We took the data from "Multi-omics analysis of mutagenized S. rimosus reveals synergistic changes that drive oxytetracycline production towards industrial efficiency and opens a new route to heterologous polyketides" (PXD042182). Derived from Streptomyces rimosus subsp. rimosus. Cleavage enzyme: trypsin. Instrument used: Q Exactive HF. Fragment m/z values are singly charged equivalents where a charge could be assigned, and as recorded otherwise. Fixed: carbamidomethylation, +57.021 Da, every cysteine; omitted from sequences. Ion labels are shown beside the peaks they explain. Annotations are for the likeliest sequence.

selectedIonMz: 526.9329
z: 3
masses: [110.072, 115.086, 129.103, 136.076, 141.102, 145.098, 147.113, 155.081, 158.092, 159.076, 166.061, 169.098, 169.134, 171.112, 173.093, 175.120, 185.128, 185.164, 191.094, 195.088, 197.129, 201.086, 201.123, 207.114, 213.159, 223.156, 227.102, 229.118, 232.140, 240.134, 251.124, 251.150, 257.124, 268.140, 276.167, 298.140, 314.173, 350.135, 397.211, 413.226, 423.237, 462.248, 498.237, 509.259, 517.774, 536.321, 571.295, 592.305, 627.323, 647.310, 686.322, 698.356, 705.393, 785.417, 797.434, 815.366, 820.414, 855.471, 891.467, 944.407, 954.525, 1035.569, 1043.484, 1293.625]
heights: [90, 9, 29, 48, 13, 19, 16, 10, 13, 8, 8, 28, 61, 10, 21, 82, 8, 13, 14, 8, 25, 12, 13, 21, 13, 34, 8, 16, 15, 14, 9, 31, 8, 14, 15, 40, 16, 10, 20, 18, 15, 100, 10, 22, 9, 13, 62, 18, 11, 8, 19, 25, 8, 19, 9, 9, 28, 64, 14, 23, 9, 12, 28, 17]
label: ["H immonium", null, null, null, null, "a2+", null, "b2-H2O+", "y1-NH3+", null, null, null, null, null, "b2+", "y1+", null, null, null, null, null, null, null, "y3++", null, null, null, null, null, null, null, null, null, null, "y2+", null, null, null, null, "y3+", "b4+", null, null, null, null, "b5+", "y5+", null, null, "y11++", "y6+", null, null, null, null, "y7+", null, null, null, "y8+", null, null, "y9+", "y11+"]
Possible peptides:
1. TALHIVEEDGTHTR (confidence 99%)
PTMs: none; Elemental formula: C66H107N21O24; Precursor error: -1.8 ppm; From protein: Acetyl-coenzyme A synthetase (acsA1, A0ABY3YVV4); Position in protein: 89-102; Species: Streptomyces rimosus; Residues whose order the peaks leave open: T1-A2, G10-T11